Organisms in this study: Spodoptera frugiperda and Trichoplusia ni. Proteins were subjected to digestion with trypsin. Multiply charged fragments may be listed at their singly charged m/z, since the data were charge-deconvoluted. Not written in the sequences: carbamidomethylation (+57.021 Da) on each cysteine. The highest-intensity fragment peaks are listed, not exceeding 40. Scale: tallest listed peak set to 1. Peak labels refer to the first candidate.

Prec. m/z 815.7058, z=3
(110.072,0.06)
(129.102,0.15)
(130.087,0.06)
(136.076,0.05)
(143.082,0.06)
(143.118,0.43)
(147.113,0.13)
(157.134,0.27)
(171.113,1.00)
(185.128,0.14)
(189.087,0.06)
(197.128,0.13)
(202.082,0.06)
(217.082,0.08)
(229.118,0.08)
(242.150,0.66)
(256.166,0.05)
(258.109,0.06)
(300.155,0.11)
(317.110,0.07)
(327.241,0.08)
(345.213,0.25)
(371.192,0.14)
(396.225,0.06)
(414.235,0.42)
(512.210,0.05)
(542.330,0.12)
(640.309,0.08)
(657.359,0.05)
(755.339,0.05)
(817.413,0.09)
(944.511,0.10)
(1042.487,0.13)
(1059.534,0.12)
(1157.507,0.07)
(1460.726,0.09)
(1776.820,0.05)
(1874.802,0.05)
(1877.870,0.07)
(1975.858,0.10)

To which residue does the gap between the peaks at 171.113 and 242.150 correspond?
Peak-to-peak difference 71.037; matches alanine (A), residue mass 71.037.

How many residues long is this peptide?
23 residues.

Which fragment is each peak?
y1 +K: 147.113
y3 +PT: 345.213
y4 +S[Phospho]: 512.210
y5 +K: 640.309
y6 +D: 755.339
y9 +SSL: 1042.487
y10 +D: 1157.507
y17: 1874.802
y18 +T: 1975.858
b2 +VA: 171.113
b3 +A: 242.150
y1-H2O: 129.102
y1-NH3: 130.087
y4-H3PO4: 414.235
y5-H3PO4: 542.330
y6-H3PO4: 657.359
y9-H3PO4: 944.511
y10-H3PO4: 1059.534
y14-H3PO4: 1460.726
y17-H3PO4: 1776.820
y18-H3PO4: 1877.870
a2: 143.118
internal AA: 143.082
internal AL-CO: 157.134
internal AL: 185.128
internal TS: 189.087
internal SN: 202.082
internal DT: 217.082
internal LD: 229.118
internal AAL: 256.166
internal ALD: 300.155
internal SND: 317.110
internal AALD: 371.192

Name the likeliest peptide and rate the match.
VAALDTSNDSSNLDSSLDKS[Phospho]PTK (99%)